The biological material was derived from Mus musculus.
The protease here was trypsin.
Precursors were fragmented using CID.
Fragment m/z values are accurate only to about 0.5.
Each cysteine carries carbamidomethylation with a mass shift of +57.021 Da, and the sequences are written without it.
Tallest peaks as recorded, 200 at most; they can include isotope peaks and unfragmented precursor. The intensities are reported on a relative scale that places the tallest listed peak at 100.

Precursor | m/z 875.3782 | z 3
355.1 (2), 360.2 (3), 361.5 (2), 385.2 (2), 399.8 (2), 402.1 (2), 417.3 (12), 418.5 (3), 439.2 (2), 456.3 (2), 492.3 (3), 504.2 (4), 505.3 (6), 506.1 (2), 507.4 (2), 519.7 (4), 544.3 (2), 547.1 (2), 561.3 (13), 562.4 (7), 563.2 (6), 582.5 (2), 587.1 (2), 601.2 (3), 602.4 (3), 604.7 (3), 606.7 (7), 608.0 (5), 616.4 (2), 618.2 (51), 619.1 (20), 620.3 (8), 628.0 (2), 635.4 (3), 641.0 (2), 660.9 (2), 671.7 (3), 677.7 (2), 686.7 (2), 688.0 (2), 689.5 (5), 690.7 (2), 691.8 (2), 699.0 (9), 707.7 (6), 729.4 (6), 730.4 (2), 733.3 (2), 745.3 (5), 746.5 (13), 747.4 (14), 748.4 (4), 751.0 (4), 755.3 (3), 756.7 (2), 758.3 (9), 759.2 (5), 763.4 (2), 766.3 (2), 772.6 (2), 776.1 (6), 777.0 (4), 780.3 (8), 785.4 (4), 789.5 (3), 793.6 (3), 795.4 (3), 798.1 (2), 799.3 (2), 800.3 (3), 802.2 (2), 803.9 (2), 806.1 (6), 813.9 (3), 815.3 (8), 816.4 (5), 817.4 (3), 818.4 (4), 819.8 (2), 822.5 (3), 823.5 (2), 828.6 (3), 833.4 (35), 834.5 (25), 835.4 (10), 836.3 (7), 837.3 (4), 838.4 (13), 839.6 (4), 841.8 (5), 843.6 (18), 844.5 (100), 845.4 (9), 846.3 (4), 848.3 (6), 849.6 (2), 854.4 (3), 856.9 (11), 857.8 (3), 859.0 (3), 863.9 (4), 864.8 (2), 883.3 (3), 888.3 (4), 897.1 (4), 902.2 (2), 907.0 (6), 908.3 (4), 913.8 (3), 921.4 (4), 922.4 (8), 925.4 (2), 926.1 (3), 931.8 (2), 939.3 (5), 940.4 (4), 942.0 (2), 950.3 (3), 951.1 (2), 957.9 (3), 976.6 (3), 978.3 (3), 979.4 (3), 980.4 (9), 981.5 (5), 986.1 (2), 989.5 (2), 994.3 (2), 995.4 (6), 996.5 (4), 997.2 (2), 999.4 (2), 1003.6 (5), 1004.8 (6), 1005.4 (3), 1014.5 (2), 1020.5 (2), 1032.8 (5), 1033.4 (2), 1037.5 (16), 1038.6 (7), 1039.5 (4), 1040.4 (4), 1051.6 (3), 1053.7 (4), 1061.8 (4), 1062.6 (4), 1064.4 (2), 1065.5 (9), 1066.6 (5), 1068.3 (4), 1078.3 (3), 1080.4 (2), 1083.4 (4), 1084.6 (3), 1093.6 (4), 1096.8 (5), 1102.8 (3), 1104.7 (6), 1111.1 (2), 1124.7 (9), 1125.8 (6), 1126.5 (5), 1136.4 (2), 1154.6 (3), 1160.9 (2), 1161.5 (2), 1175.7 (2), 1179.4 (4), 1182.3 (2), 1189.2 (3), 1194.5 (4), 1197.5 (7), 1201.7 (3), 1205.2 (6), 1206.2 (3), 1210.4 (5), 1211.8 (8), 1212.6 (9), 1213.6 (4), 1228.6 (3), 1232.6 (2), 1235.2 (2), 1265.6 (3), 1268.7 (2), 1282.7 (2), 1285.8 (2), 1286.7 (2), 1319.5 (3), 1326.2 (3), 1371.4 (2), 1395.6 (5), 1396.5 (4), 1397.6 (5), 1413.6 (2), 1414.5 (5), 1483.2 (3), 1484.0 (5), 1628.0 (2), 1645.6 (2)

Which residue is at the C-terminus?
Residue: arginine (R).

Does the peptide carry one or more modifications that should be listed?
No, none.

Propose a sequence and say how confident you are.
ESSTSQRYGSGSGESSGFSQGGSGQGR [secure]

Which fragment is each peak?
360.2: y3+ +QGR; 504.2: y5+ +SG; 561.3: y6+ +G; 618.2: y7+ +G; 746.5: y8+ +Q; 833.4: y9+ +S; 980.4: y10+ +F; 1037.5: y11+ +G; 1397.6: y15+; 843.6: y19++; 1083.4: b10+; 1413.6: b14+; 758.3: b7-H2O+; 922.4: b8-NH3+; 1065.5: b10-H2O+; 417.3: y4+ or y9++; 815.3: y18++ or y9-H2O+; 1124.7: y12+ or b24-NH3++; 619.1: y7+ isotope; 759.2: b7-H2O+ isotope; 981.5: y10+ isotope; 1038.6: y11+ isotope; 1066.6: b10-H2O+ isotope; 1084.6: b10+ isotope

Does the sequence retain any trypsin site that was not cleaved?
It contains 1, located after R7.

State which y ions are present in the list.
y3, y5, y6, y7, y8, y9, y10, y11, y15 and y19.

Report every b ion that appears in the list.
b10 and b14.